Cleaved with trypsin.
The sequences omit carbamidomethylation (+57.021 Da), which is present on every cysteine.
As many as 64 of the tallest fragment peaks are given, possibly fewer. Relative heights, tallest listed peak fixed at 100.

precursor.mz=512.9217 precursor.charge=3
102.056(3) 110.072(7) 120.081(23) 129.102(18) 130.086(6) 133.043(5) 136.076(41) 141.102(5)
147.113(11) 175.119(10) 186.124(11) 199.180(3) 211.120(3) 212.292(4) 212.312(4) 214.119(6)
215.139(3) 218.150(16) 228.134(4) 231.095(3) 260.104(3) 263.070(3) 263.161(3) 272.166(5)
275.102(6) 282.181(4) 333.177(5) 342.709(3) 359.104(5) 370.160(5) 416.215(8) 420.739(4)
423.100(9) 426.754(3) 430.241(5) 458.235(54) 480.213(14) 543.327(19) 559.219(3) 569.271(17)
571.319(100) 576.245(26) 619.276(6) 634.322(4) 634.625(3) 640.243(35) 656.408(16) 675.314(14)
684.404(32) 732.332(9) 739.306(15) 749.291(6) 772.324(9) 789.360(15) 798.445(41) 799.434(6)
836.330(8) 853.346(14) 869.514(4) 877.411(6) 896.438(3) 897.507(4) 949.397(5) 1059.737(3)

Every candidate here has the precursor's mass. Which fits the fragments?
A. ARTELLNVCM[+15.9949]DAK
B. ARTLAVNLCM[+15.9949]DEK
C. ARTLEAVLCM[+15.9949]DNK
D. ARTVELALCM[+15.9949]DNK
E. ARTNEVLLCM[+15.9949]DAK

Which one? A, ARTELLNVCM[+15.9949]DAK.

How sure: 0.99
What each peak is: 147.113 (y1 +K) | 218.150 (y2 +A) | 333.177 (y3 +D) | 480.213 (y4 +M[+15.9949]) | 640.243 (y5 +C) | 739.306 (y6 +V) | 370.160 (y6++) | 853.346 (y7 +N) | 458.235 (b4) | 571.319 (b5 +L) | 684.404 (b6 +L) | 342.709 (b6++) | 798.445 (b7 +N) | 897.507 (b8 +V) | 129.102 (y1-H2O) | 130.086 (y1-NH3) | 416.215 (y4-CH4SO) | 576.245 (y5-CH4SO) | 675.314 (y6-CH4SO) | 789.360 (y7-CH4SO) | 836.330 (y7-NH3) | 211.120 (b2-NH3) | 430.241 (a4) | 543.327 (a5) | 656.408 (a6) | 869.514 (a8) | 186.124 (int(NV-CO)) | 214.119 (int(NV)) | 228.134 (int(LN)) | 260.104 (int(VC)) | 263.070 (int(M[+15.9949]D)) | 423.100 (int(CM[+15.9949]D)) | 102.056 (immonium E) | 133.043 (immonium C(cam))